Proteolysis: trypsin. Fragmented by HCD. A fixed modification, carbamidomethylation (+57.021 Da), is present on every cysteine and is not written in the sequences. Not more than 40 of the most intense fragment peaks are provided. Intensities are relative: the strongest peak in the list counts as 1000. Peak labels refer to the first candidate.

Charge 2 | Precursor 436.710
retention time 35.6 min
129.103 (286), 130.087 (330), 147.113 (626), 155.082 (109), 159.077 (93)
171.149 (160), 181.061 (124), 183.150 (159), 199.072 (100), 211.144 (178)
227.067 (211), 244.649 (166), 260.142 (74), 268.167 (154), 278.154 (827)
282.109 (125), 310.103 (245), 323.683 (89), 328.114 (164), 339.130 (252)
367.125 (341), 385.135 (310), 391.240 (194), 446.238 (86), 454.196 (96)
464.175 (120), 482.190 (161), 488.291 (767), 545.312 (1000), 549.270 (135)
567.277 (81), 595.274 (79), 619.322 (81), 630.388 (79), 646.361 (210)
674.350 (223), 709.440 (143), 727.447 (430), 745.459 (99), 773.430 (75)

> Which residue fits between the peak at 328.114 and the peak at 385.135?
They sit 57.021 apart, and that matches glycine (G) (residue mass 57.021).

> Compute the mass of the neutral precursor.
871.405 Da, found by subtracting 1.00728 from the m/z and multiplying the difference by 2.

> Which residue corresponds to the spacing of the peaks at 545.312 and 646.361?
With a residue mass of 101.048, threonine (T) matches the gap of 101.049.

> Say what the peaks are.
147.113 (y1), 278.154 (y2), 391.240 (y3), 488.291 (y4), 244.649 (y4 2+), 545.312 (y5), 646.361 (y6), 323.683 (y6 2+), 227.067 (b2), 328.114 (b3), 385.135 (b4), 482.190 (b5), 595.274 (b6), 129.103 (y1-H2O), 130.087 (y1-NH3), 260.142 (y2-H2O), 310.103 (b3-H2O), 367.125 (b4-H2O), 464.175 (b5-H2O), 199.072 (a2), 454.196 (a5), 567.277 (a6), 155.082 (int GP), 159.077 (int TG), 183.150 (int PL-CO), 211.144 (int PL), 268.167 (int GPL)

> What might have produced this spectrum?
[Gln->pyro-Glu]-QDTGPLMK (90%)